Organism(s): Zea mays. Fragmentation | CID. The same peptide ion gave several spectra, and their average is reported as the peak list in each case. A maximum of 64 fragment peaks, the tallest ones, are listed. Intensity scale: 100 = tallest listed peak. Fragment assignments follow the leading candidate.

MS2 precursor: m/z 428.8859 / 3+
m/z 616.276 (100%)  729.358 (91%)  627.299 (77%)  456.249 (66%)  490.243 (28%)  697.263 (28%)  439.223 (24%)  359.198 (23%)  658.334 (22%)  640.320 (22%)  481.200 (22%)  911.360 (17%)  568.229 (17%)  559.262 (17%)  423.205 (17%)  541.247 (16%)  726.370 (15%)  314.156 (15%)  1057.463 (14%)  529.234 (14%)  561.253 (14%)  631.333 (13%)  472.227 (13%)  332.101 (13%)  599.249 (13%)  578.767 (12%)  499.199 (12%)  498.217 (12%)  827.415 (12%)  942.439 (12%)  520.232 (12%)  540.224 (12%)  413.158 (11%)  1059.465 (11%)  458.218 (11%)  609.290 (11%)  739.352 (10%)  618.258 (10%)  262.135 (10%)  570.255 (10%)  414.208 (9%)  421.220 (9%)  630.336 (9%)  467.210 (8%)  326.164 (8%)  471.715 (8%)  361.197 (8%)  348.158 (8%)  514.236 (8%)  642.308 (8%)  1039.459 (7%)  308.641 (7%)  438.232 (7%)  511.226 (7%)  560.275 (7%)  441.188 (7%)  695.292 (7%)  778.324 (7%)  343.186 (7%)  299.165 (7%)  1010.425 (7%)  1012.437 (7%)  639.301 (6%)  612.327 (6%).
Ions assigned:
262.135 → y2 +DK
361.197 → y3 +V
490.243 → y4 +E
627.299 → y5 +H
314.156 → y5^2
726.370 → y6 +V
827.415 → y7 +T
414.208 → y7^2
942.439 → y8 +D
471.715 → y8^2
1057.463 → y9 +D
529.234 → y9^2
578.767 → y10^2 +V
343.186 → b3 +KVD
458.218 → b4 +D
559.262 → b5 +T
658.334 → b6 +V
472.227 → y4-18
609.290 → y5-18
1039.459 → y9-18
520.232 → y9-18^2
570.255 → y10-17^2
326.164 → b3-17
441.188 → b4-17
541.247 → b5-18
640.320 → b6-18
561.253 → b10-17^2
630.336 → a6
423.205 → precursor-17^3
332.101 → DDT internal
467.210 → TVHE internal
481.200 → HEVD internal
560.275 → b5 isotope
Peptide matches:
* KVDDTVHEVDK | 99%
Mods: none | Calculated monoisotopic mass: 1283.6357 Da | Bond coverage: 9 of 10 | Order not fixed by the main ion series: D10-K11